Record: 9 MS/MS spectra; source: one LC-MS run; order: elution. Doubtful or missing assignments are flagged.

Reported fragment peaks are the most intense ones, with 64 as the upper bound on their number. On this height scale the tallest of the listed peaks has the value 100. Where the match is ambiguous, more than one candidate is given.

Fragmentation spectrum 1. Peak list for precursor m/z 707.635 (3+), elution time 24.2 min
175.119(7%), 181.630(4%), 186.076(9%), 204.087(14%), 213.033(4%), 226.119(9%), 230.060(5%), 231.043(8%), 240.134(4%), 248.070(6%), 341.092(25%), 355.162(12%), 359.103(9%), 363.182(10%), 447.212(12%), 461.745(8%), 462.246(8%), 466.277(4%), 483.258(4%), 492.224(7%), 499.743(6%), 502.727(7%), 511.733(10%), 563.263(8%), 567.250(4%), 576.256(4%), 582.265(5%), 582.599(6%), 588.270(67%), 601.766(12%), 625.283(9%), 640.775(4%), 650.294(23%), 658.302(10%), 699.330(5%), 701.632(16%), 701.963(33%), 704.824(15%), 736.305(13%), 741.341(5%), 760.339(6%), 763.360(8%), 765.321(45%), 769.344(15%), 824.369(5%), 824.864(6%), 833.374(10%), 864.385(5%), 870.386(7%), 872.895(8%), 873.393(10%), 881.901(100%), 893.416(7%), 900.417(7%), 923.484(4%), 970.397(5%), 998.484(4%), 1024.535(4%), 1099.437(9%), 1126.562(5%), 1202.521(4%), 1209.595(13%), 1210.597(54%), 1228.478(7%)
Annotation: 175.119 = y1+ +R | 363.182 = y3+ +GM | 492.224 = y4+ +E | 563.263 = y5+ +A | 650.294 = y6+ +S | 765.321 = y7+ +D | 893.416 = y8+ +K | 447.212 = y8++ | 511.733 = y9++ +E | 576.256 = y10++ +E | 640.775 = y11++ +E | 704.824 = y12++ +K | 769.344 = y13++ +E | 833.374 = y14++ +Q | 881.901 = y15++ +P | 588.270 = y15+++ | 231.043 = b2+ +C[+39.9949]S | 359.103 = b3+ +Q | 970.397 = b8+ | 1099.437 = b9+ +E | 1228.478 = b10+ +E | 736.305 = b12++ +KD | 502.727 = y9-H2O++ | 567.250 = y10-H2O++ | 760.339 = y13-H2O++ | 824.369 = y14-H2O++ | 824.864 = y14-NH3++ | 872.895 = y15-H2O++ | 873.393 = y15-NH3++ | 213.033 = b2-H2O+ | 341.092 = b3-H2O+ | 701.632 = precursor-H2O+++ | 701.963 = precursor-NH3+++ | 226.119 = QP internal | 355.162 = PQE internal | 483.258 = PQEK internal | 741.341 = PQEKEE internal
Peptide candidates:
* C[+39.9949]SQPQEKEEEKDSAEGMR	75%

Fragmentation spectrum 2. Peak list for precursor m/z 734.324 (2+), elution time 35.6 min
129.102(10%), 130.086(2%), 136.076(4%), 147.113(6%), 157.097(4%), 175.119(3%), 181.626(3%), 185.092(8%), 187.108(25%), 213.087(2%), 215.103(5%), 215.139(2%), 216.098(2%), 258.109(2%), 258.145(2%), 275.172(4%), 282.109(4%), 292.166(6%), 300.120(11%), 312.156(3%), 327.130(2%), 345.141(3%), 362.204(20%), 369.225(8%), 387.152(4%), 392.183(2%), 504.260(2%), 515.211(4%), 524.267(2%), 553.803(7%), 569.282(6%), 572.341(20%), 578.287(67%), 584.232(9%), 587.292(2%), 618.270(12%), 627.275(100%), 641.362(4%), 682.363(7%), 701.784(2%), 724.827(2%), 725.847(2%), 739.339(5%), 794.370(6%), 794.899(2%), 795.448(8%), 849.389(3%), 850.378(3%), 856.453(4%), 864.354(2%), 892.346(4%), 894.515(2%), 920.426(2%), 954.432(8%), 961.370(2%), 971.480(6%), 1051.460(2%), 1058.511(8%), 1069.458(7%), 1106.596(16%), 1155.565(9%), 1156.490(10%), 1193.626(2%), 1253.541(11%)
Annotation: 147.113 = y1+ +K | 275.172 = y2+ +Q | 362.204 = y3+ +S | 572.341 = y5+ +PI | 739.339 = y6+ +S[+79.9663] | 954.432 = y8+ +SQ | 1069.458 = y9+ +D | 1156.490 = y10+ +S | 1253.541 = y11+ +P | 627.275 = y11++ | 215.103 = b2+ +DV | 312.156 = b3+ +P | 129.102 = y1-H2O+ | 130.086 = y1-NH3+ | 258.145 = y2-NH3+ | 641.362 = y6-H3PO4+ | 849.389 = y7-H2O+ | 850.378 = y7-NH3+ | 856.453 = y8-H3PO4+ | 971.480 = y9-H3PO4+ | 1058.511 = y10-H3PO4+ | 1155.565 = y11-H3PO4+ | 578.287 = y11-H3PO4++ | 618.270 = y11-H2O++ | 187.108 = a2+ | 157.097 = PS-CO internal | 185.092 = PS internal | 216.098 = SQ internal | 282.109 = PSD-H2O internal | 300.120 = PSD internal | 387.152 = PSDS internal | 515.211 = PSDSQ internal
Peptide candidates:
* DVPSDSQS[+79.9663]PISQK	99%

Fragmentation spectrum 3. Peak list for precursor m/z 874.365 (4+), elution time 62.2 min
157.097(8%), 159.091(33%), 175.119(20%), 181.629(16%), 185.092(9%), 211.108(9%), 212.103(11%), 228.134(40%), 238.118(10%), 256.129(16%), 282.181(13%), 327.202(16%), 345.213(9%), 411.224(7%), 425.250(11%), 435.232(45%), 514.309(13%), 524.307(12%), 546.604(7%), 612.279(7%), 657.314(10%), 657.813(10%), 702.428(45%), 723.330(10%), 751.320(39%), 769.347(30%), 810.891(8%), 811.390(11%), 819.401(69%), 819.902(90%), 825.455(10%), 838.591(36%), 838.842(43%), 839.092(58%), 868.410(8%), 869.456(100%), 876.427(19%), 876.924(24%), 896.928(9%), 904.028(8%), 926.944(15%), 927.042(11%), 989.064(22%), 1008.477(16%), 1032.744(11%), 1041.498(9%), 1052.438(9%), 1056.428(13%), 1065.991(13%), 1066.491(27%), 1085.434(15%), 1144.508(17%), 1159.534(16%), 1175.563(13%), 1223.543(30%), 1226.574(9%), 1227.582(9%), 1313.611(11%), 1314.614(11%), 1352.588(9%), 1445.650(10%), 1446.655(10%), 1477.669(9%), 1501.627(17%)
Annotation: 175.119 = y1+ +R | 1052.438 = y8+ | 1501.627 = y13+ | 751.320 = y13++ | 927.042 = y23+++ | 989.064 = y24+++ +W | 1032.744 = y25+++ +M | 1056.428 = y26+++ +A | 1085.434 = y27+++ +S | 838.591 = y28++++ +P | 228.134 = y4-NH3++ | 159.091 = immonium W | 838.842 = y28++++ 13C | 839.092 = y28++++ 13C2
Peptide candidates:
* AAPSAMWAC[+57.0215]QHC[+57.0215]TFMNQPGTGHC[+57.0215]EMC[+57.0215]SLPR picked at isotope +1	85%

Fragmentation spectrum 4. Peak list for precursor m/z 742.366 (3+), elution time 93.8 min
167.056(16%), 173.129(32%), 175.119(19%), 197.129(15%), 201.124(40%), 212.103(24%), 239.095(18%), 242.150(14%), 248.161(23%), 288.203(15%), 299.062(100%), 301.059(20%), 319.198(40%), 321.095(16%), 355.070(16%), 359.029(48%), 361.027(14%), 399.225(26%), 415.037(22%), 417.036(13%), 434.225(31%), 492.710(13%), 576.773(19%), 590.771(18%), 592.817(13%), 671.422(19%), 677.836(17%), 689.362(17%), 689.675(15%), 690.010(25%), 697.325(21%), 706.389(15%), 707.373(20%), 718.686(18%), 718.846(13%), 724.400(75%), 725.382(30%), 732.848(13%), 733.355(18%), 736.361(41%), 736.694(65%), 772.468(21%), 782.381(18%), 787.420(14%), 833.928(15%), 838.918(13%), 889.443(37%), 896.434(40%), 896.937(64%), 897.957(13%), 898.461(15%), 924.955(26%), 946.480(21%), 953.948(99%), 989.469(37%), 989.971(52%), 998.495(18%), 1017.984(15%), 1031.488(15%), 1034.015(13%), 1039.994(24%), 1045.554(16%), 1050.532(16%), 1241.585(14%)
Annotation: 248.161 = y2+ +TK | 319.198 = y3+ +A | 434.225 = y4+ +D | 946.480 = y9+ | 1045.554 = y10+ +V | 889.443 = y16++ | 924.955 = y17++ +A | 998.495 = y18++ +F | 1034.015 = y19++ +A | 689.675 = y19+++ | 718.686 = y20+++ +S | 689.362 = b7+ | 989.971 = y18-NH3++ | 212.103 = b3-H2O+ | 736.361 = precursor-H2O+++ | 736.694 = precursor-NH3+++ | 399.225 = AVID internal | 690.010 = y19+++ 13C
Peptide candidates:
* ASAFALQEQPVVNAVIDDATK + a calcium ion in place of two protons (+37.947 Da) (site open)	90%

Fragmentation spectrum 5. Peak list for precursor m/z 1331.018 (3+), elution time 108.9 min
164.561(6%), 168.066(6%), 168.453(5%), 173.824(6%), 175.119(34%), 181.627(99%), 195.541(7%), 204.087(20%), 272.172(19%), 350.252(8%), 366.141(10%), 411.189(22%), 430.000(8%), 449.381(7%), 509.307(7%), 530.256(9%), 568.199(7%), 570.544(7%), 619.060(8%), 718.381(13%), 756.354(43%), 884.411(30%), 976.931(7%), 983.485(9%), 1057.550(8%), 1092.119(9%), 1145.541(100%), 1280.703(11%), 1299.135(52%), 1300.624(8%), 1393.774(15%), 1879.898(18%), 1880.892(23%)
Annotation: 175.119 = y1+ +R | 272.172 = y2+ +P | 530.256 = y4+ +EE | 756.354 = y6+ +PE | 884.411 = y7+ +Q | 983.485 = y8+ +V | 1879.898 = y16+ | 1145.541 = y20++ | 1299.135 = y23++ +PPL | 1393.774 = b15+ | 411.189 = PPTD internal | 509.307 = PGLQL internal | 1880.892 = y16+ 13C
Peptide candidates:
* VSVEVVTGGGPGLQLPPLPPTDPEIEEGEIVQPEEEPR picked at isotope +1	90%

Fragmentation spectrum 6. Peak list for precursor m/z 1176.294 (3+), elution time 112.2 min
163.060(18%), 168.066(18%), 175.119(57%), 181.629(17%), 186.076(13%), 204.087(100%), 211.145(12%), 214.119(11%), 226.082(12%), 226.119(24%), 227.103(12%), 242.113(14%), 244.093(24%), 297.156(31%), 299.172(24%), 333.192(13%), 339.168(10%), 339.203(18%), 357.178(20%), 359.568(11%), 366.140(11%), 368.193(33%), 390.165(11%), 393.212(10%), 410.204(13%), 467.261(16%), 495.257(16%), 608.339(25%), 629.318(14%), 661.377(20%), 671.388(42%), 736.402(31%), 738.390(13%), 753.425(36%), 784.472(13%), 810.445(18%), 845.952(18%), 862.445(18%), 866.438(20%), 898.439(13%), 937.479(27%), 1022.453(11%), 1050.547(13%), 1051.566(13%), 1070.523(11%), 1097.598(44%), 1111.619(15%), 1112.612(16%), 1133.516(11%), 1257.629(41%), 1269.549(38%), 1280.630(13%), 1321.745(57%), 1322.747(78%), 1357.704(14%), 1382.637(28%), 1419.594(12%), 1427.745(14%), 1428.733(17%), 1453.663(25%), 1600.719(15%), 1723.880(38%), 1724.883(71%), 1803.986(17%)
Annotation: 333.192 = y2+ +WK | 671.388 = y5+ +PQL | 784.472 = y6+ +L | 1097.598 = y9+ +PTD | 1257.629 = y10+ +C[+57.0215] | 629.318 = y10++ | 1427.745 = y12+ +AV | 1723.880 = y15+ +PQA | 862.445 = y15++ | 299.172 = b3+ +QGL | 753.425 = b7+ | 495.257 = b5-NH3+ | 608.339 = b6-NH3+ | 736.402 = b7-NH3+ | 242.113 = SGP internal | 297.156 = PQA internal | 339.203 = LQP internal | 368.193 = PQAA internal | 467.261 = PQAAV internal | 1724.883 = y15+ 13C
Peptide candidates:
* QGLVNLQPSQASGPLQALPQAAVC[+57.0215]PTDLPQLWK picked at isotope +1	90%

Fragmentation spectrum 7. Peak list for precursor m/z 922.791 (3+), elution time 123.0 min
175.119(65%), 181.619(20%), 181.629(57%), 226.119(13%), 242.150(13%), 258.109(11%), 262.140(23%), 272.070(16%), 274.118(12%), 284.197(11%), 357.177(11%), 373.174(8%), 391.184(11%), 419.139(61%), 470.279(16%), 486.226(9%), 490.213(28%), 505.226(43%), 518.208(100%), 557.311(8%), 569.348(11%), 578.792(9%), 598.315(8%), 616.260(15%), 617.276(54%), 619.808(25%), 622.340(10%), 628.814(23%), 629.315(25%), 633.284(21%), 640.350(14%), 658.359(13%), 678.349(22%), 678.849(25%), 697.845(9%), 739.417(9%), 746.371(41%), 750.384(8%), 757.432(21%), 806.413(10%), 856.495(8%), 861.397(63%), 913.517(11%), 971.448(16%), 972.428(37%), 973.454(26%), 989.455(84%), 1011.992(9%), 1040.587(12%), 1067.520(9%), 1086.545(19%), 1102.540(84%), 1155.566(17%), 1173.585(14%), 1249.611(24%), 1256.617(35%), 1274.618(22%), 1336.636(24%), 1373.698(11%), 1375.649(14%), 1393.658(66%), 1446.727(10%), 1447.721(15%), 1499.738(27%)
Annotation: 262.140 = y2+ +DK | 391.184 = y3+ +E | 505.226 = y4+ +N | 633.284 = y5+ +Q | 746.371 = y6+ +L | 861.397 = y7+ +D | 989.455 = y8+ +Q | 1102.540 = y9+ +L | 1249.611 = y10+ +F | 1336.636 = y11+ +S | 1393.658 = y12+ +G | 272.070 = b2+ +C[+57.0215]Q[-17.0265] | 419.139 = b3+ +F | 518.208 = b4+ +V | 617.276 = b5+ +V | 1086.545 = b9+ | 1173.585 = b10+ +S | 1274.618 = b11+ +T | 1373.698 = b12+ +V | 373.174 = y3-H2O+ | 616.260 = y5-NH3+ | 971.448 = y8-H2O+ | 972.428 = y8-NH3+ | 486.226 = y8-H2O++ | 1375.649 = y12-H2O+ | 1155.566 = b10-H2O+ | 1256.617 = b11-H2O+ | 628.814 = b11-H2O++ | 678.349 = b12-H2O++ | 1499.738 = b14-H2O+ | 490.213 = a4+ | 242.150 = LQ internal | 357.177 = LQD internal | 470.279 = KPML internal | 629.315 = b11-H2O++ 13C | 678.849 = b12-H2O++ 13C
Peptide candidates:
* C[+57.0215]Q[-17.0265]FVVKPMLSTVGSFLQDLQNEDK	75%

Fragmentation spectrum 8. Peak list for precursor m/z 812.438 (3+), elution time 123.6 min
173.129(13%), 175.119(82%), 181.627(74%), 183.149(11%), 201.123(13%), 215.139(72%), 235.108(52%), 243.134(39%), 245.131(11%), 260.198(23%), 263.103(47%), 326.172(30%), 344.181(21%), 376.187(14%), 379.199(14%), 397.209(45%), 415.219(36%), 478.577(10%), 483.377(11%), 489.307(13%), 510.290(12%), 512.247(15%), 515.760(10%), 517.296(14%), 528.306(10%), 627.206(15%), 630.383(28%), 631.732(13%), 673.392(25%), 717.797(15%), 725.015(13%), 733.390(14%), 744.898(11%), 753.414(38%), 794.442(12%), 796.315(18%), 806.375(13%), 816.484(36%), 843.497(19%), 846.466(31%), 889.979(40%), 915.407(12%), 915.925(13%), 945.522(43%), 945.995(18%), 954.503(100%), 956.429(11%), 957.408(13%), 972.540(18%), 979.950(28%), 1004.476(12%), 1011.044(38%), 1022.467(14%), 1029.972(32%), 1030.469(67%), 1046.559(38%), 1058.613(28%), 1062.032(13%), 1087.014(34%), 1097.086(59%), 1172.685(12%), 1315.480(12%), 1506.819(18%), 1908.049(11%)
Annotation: no ion series assigned
Peptide candidates: not identified

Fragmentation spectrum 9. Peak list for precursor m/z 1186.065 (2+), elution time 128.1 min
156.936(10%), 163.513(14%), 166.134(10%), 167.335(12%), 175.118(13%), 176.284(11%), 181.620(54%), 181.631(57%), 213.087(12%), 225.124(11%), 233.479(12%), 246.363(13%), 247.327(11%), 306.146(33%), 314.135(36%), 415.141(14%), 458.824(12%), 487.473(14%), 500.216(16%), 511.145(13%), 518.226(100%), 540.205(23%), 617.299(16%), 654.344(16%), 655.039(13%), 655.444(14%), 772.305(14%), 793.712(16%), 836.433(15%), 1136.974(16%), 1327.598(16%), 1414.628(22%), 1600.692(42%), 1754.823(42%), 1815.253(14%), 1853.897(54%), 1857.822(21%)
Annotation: 306.146 = y2+ +TW | 518.226 = y4+ +PD | 617.299 = y5+ +V | 1327.598 = y11+ | 1414.628 = y12+ +S | 1600.692 = y14+ +AD | 1857.822 = y17+ +GTV | 1754.823 = b17+ | 1853.897 = b18+ +V | 500.216 = y4-H2O+ | 225.124 = b2-H2O+ | 654.344 = b7-H2O+ | 213.087 = PD internal | 314.135 = PDT internal
Peptide candidates:
* ELSLAGTVADSPAMLFEVPDTW + a sodium ion in place of a proton (+21.982 Da) (site open)	40%

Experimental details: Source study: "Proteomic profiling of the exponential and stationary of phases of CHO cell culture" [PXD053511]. The material is from Cricetulus griseus. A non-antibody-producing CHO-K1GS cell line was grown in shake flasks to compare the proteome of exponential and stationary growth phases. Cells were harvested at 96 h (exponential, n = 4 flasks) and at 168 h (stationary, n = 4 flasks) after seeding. The sample: strain: CHO-K1GS (non-antibody producing); material: cell pellet; medium: CD FortiCHO with 4 mM L-glutamine; treatment: cycloheximide before harvest; dose: 100 µg/ml for 5 min; time: 96 h (exponential phase). Enzyme used for proteolysis: trypsin. The peptide ions were fragmented by HCD; the mass spectrometer was Orbitrap Eclipse.